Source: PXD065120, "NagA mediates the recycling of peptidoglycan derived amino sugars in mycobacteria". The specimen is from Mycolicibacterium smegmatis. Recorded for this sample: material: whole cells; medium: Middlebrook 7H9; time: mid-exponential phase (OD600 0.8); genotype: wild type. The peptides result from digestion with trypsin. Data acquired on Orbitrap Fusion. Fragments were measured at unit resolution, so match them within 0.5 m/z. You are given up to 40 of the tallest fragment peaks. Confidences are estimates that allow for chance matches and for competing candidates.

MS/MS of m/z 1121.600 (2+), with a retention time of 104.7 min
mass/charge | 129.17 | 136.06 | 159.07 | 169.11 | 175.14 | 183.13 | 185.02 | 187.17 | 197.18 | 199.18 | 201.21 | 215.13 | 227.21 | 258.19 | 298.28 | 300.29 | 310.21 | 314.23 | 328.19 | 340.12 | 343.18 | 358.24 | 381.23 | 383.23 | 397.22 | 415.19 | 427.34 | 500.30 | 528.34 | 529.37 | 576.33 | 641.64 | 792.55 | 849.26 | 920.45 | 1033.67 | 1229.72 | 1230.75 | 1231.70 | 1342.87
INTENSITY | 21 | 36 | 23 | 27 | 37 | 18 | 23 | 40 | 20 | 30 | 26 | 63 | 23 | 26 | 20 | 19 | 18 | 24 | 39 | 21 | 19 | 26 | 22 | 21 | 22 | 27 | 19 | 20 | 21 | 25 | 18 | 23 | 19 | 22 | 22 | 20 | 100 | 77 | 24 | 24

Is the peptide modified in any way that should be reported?
No, none to report.

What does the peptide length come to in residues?
22 residues in total.

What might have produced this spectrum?
#1 TLIAELGSDIPVLATTATANDR, probability 0.99

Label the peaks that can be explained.
y1 175.14 | a2 187.17 | b2-H2O 197.18 | b2 215.13 | a3 300.29 | b3-H2O 310.21 | b3 328.19 | b4-H2O 381.23 | a5 500.30 | b5 528.34 | y5 576.33 | b6 641.64 | y16-H2O++ 792.55 | y8 849.26 | y9 920.45 | y10 1033.67 | y12 1229.72 | y12 M+1 1230.75 | y13 1342.87

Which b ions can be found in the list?
b2, b3, b5 and b6.

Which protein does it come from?
DNA 3'-5' helicase (MSMEI_5776, I7GFW3), residues 169 to 190.

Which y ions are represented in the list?
y1, y5, y8, y9, y10, y12 and y13.

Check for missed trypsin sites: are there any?
None.